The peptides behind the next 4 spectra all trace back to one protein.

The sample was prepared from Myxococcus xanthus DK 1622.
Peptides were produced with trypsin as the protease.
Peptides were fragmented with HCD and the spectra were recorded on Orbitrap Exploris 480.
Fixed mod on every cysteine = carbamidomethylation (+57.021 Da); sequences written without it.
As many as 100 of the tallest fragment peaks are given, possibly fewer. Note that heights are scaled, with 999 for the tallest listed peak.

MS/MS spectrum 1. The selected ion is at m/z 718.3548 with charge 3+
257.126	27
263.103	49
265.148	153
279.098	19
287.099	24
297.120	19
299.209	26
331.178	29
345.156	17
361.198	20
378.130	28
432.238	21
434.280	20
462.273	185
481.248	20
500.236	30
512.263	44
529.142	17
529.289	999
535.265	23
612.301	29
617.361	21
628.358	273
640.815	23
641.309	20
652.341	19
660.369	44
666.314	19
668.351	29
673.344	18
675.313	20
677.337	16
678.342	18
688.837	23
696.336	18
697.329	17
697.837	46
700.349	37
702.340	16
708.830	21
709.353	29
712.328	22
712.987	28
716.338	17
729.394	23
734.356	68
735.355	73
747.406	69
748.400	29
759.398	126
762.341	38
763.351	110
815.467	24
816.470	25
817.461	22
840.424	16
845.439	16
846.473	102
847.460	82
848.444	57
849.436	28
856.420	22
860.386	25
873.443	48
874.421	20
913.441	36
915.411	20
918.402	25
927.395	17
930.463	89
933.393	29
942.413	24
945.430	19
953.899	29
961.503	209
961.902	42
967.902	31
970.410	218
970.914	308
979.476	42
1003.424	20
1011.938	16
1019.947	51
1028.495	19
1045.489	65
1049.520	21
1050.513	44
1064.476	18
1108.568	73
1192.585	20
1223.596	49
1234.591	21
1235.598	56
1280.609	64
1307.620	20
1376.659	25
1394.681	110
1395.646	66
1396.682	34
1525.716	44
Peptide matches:
1) KGIYPTSVDFN[Deamidated]GNMVPAWR, 99%
Interpreted peaks: 263.10 int DF | 265.15 y4^2 | 287.10 int N[Deamidated]GN | 299.21 b3 | 361.20 y2 | 378.13 int DFN[Deamidated] | 432.24 y3 | 434.28 a4 | 462.27 b4 | 481.25 b9^2 | 500.24 int PTSVD | 512.26 y4-17 | 529.29 y4 | 612.30 b11^2 | 628.36 y5 | 640.82 b12^2 | 660.37 b6 | 688.84 b13-18^2 | 697.84 b13^2 | 729.39 b7-18 | 747.41 b7 | 759.40 y6 | 763.35 b14^2 | 846.47 b8 | 856.42 y7-17 | 873.44 y7 | 913.44 y8-17 | 930.46 y8 | 961.50 b9 | 1045.49 y9 | 1108.57 b10 | 1223.60 b11 | 1280.61 b12 | 1376.66 b13-18 | 1525.72 b14

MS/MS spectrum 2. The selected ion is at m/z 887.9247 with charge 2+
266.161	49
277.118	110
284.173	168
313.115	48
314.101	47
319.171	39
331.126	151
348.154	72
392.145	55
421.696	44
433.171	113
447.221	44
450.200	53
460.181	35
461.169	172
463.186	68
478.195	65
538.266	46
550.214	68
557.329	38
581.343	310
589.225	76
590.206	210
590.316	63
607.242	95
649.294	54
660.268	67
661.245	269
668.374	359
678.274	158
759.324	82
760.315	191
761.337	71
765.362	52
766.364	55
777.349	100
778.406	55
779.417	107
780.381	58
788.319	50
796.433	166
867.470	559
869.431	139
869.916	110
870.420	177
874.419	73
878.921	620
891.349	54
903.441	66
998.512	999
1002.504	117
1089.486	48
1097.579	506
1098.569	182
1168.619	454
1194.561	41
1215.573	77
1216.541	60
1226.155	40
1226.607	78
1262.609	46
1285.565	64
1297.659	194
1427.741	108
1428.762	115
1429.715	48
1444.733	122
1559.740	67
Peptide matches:
1) QSDFEAVMAQSPSLHK, 99%
Interpreted peaks: 266.16 y2-18 | 277.12 int FE | 284.17 y2 | 313.12 b3-18 | 314.10 b3-17 | 331.13 b3 | 348.15 int FEA | 392.15 int DFE | 450.20 a4 | 460.18 b4-18 | 461.17 b4-17 | 463.19 int DFEA | 478.20 b4 | 581.34 y5 | 589.23 b5-18 | 590.21 b5-17 | 607.24 b5 | 660.27 b6-18 | 661.25 b6-17 | 668.37 y6 | 678.27 b6 | 760.32 b7-17 | 777.35 b7 | 780.38 y14^2 | 796.43 y7 | 867.47 y8 | 878.92 precursor-18^2 | 998.51 y9 | 1097.58 y10 | 1168.62 y11 | 1297.66 y12 | 1444.73 y13

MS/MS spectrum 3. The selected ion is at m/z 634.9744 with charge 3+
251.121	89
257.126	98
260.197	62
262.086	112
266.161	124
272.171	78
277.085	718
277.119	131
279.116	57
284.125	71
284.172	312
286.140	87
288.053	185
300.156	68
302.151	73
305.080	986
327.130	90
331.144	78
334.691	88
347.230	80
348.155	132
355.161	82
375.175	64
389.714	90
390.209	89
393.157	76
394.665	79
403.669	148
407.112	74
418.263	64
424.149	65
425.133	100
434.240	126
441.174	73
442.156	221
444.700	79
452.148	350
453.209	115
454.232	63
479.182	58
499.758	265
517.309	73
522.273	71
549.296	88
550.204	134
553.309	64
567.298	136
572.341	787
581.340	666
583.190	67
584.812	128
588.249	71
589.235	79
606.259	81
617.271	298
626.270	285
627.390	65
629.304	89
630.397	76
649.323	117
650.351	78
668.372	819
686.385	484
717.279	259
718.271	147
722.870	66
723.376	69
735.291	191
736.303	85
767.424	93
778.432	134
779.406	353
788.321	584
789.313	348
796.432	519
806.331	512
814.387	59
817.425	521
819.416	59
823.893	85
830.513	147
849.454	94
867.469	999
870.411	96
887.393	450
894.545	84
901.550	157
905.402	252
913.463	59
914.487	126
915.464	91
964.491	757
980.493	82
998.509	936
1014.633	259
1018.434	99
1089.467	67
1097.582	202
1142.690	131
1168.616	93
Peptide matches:
1) QQSDFEAVMAQSPSLHK, 99%
Interpreted peaks: 257.13 b2 | 266.16 y2-18 | 277.12 int FE | 284.17 y2 | 300.16 int EAV | 302.15 int AVM | 327.13 b3-17 | 331.14 int MAQ | 334.69 y6^2 | 348.16 int FEA | 389.71 y7-18^2 | 390.21 y7-17^2 | 434.24 y8^2 | 441.17 b4-18 | 442.16 b4-17 | 499.76 y9^2 | 549.30 y10^2 | 581.34 y5 | 584.81 y11^2 | 588.25 b5-18 | 589.24 b5-17 | 606.26 b5 | 629.30 precursor-17^3 | 649.32 y12^2 | 668.37 y6 | 717.28 b6-18 | 718.27 b6-17 | 722.87 y13^2 | 723.38 y13^2 iso1 | 735.29 b6 | 778.43 y7-18 | 779.41 y7-17 | 788.32 b7-18 | 789.31 b7-17 | 796.43 y7 | 806.33 b7 | 823.89 y15^2 | 849.45 y8-18 | 867.47 y8 | 887.39 b8-18 | 905.40 b8 | 980.49 y9-18 | 998.51 y9 | 1018.43 b9-18 | 1089.47 b10-18 | 1097.58 y10 | 1168.62 y11

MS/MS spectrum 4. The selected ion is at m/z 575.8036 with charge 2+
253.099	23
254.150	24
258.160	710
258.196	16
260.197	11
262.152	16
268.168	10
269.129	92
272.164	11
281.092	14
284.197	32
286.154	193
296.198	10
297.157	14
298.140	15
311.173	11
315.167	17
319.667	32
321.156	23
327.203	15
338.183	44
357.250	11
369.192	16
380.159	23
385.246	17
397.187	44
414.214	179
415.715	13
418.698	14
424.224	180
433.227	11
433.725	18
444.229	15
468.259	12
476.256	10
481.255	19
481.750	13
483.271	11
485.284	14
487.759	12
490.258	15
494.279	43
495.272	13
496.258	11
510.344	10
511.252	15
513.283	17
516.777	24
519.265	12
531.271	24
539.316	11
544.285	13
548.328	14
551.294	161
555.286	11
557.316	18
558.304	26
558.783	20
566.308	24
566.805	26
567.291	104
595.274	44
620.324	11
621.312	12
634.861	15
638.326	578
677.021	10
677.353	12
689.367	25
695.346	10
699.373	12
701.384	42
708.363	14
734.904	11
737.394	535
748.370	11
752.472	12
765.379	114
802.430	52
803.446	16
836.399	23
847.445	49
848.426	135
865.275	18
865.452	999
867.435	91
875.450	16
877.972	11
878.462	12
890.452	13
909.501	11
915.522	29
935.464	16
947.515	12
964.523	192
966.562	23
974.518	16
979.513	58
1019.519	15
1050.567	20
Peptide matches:
1) WVQVSGGVYR, 99%
Interpreted peaks: 258.16 a2 | 286.15 b2 | 297.16 int QVS-18 | 315.17 int QVS | 319.67 y6^2 | 321.16 y2-17 | 327.20 int VQV | 338.18 y2 | 397.19 b3-17 | 414.21 b3 | 424.22 y8-18^2 | 433.23 y8^2 | 485.28 a4 | 495.27 b4-18 | 496.26 b4-17 | 513.28 b4 | 551.29 y5 | 566.81 precursor-18^2 | 567.29 precursor-17^2 | 638.33 y6 | 737.39 y7 | 847.45 y8-18 | 848.43 y8-17 | 865.45 y8 | 964.52 y9

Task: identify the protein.
Cyclic nucleotide-binding domain protein (MXAN_6248, Q1CYZ6).

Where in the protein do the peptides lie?
WVQVSGGVYR (50-59), QQSDFEAVMAQSPSLHK (191-207), QSDFEAVMAQSPSLHK (192-207), KGIYPTSVDFNGNMVPAWR (360-378).

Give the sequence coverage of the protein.
46 out of 469 residues (10%).